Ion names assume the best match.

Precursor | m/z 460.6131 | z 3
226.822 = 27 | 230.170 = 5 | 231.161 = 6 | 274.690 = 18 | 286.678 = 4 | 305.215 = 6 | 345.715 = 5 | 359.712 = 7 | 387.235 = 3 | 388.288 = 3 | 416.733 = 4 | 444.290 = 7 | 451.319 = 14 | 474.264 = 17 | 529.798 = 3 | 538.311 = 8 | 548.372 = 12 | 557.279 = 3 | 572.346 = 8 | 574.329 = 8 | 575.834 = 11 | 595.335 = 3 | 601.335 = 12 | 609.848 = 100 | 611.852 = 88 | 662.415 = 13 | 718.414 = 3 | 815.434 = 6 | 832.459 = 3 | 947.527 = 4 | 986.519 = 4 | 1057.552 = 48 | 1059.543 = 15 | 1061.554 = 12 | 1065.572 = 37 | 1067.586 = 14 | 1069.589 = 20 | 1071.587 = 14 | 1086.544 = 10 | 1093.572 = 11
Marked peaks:
451.32  y1 +K(tmtpro)
548.37  y2 +P
274.69  y2++
662.42  y4 +GG
231.16  b1++ +(tmtpro)-R
718.41  b3 +QE
359.71  b3++
832.46  b5 +GG
416.73  b5++
572.35  b2-NH3
286.68  b2-NH3++
815.43  b5-NH3
305.22  intact tag
Best hit: (tmtpro)-RQEGGPK(tmtpro) - probable
Modified residues: a TMTpro tag on the N-terminus and a TMTpro tag on K7
Backbone bonds with an ion: 4 of 6
From protein: ATP-dependent RNA helicase (rhlB, Q6MHS8)
Residues: 485-491
Taxon: Bdellovibrio bacteriovorus

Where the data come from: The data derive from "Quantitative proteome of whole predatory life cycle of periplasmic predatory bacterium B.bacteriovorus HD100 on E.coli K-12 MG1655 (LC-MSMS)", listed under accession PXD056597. Sample: Bdellovibrio bacteriovorus HD100. Recorded for this sample: strain: HD100 and K-12 MG1655; material: cell pellet; genotype: wild type; medium: Ca/HEPES buffer. The protease here was trypsin. Instrument | Orbitrap Fusion Lumos.